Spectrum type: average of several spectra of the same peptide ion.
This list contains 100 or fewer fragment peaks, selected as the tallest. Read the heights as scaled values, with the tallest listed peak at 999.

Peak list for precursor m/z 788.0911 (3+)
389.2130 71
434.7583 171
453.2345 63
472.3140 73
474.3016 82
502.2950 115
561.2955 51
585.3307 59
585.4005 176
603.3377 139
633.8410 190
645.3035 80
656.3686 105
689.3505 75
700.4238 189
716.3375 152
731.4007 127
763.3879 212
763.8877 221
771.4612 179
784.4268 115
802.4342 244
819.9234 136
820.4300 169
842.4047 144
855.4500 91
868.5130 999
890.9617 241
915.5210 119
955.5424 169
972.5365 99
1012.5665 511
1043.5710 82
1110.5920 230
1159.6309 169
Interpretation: AFIGLTAGAIGAC[+57.0215]FGSPADLALIR
Reliability: very high
Modified residues: carbamidomethylation on C13
Share of listed intensity explained: 66%
Backbone bonds with an ion: 16 of 23
Stretches of unproven order: A1-G4, A7-G8, A21-R24
Annotated peaks: 389.2130: b4, 434.7583: y8++, 472.3140: y4, 474.3016: a5, 502.2950: b5, 585.3307: b6-H2O, 585.4005: y5, 603.3377: b6, 656.3686: b7-H2O, 700.4238: y6, 731.4007: b8, 771.4612: y7, 784.4268: b9-H2O, 802.4342: b9, 868.5130: y8, 915.5210: b10, 955.5424: y9, 972.5365: b11, 1012.5665: y10, 1043.5710: b12, 1159.6309: y11

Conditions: Sampled organism(s): Zea mays. Fragmentation method: CID.